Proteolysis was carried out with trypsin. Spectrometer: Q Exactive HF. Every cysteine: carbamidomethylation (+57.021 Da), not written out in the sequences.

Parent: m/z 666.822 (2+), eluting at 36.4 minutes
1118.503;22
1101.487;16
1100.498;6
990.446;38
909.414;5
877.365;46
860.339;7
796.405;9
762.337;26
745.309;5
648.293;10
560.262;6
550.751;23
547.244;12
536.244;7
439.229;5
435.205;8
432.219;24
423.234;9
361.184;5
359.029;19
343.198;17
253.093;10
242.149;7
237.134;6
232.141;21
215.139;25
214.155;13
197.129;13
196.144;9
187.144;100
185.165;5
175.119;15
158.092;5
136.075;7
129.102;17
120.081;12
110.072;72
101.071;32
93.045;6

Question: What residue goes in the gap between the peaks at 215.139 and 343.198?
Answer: Peak-to-peak difference 128.059; matches glutamine (Q), residue mass 128.059.

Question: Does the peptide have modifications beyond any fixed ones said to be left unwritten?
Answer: No, none.

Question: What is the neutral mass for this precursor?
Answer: 1331.629 Da. Working: subtract the proton mass 1.00728 from the m/z, then multiply by 2.

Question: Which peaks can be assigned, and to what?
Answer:
| m/z | ion |
|---|---|
| 175.12 | y1 +R |
| 232.14 | y2 +G |
| 361.18 | y3 +E |
| 432.22 | y4 +A |
| 547.24 | y5 +D |
| 648.29 | y6 +T |
| 762.34 | y7 +N |
| 877.37 | y8 +D |
| 990.45 | y9 +I |
| 1118.50 | y10 +Q |
| 215.14 | b2 +TI |
| 343.20 | b3 +Q |
| 158.09 | y1-NH3 |
| 745.31 | y7-NH3 |
| 860.34 | y8-NH3 |
| 1100.50 | y10-H2O |
| 550.75 | y10-H2O^2 |
| 197.13 | b2-H2O |
| 187.14 | a2 |
| 214.16 | int IQ-CO |
| 242.15 | int IQ |
| 101.07 | imm Q |

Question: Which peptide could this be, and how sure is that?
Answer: TIQIDNTDAEGR
P(correct): 0.99

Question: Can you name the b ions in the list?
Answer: b2 and b3.

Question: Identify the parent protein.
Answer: Cytosol aminopeptidase (DPMN_167154, A0A9D4IYI9), residues 340 to 351.

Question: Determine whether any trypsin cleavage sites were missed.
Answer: No.